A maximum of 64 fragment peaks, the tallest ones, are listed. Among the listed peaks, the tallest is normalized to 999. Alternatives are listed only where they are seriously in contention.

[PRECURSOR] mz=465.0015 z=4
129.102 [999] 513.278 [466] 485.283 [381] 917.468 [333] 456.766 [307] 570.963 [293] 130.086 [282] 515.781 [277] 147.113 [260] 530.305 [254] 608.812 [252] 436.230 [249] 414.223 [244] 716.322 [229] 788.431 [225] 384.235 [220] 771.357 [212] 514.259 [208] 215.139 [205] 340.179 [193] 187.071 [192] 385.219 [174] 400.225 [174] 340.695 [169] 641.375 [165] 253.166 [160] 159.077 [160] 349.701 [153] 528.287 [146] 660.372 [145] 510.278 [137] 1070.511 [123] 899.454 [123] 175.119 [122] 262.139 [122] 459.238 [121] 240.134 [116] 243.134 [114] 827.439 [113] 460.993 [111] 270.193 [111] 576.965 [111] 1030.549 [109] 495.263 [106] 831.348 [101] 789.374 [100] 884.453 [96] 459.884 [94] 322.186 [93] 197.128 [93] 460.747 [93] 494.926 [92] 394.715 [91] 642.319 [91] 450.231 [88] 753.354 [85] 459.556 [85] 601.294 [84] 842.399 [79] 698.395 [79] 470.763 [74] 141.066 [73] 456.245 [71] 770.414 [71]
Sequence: IRNEKGEIEQERIDK
P(correct): 70%
Also possible: IRNEKGEIEQERLDK - 30%
Precursor neutral mass: 1855.977 Da
Peak assignments for the first candidate: 129.102 y1-H2O; 130.086 y1-NH3; 147.113 y1; 159.077 GE-CO internal; 187.071 GE internal; 215.139 EI-CO internal; 243.134 EI internal; 253.166 b2-NH3; 262.139 y2; 270.193 b2; 340.695 b6-H2O^2; 349.701 b6^2; 384.235 b3; 385.219 RID internal; 394.715 y6^2; 414.223 b7^2; 450.231 y7-H2O^2; 459.238 y7^2; 460.747 parent-NH3^4; 460.993 parent-NH3^4 iso1; 470.763 b8^2; 485.283 a4; 494.926 b12^3; 495.263 b4-H2O; 513.278 b4; 514.259 ERID internal; 515.781 y8^2; 528.287 RNEK internal; 570.963 b14^3; 608.812 y10^2; 641.375 b5; 660.372 y5; 698.395 b6; 770.414 y6-H2O; 788.431 y6; 827.439 b7; 899.454 y7-H2O; 917.468 y7; 1030.549 y8

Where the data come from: Source species: Homo sapiens. Sample details: clinical group: histologically normal; time: adult; material: frontal cortex; extract: basic reversed-phase peptide fractionation; method: basic reversed-phase fractionation, LTQ Orbitrap Elite; fraction: 04. Digestion enzyme: trypsin. Tandem mass spectra were obtained by HCD.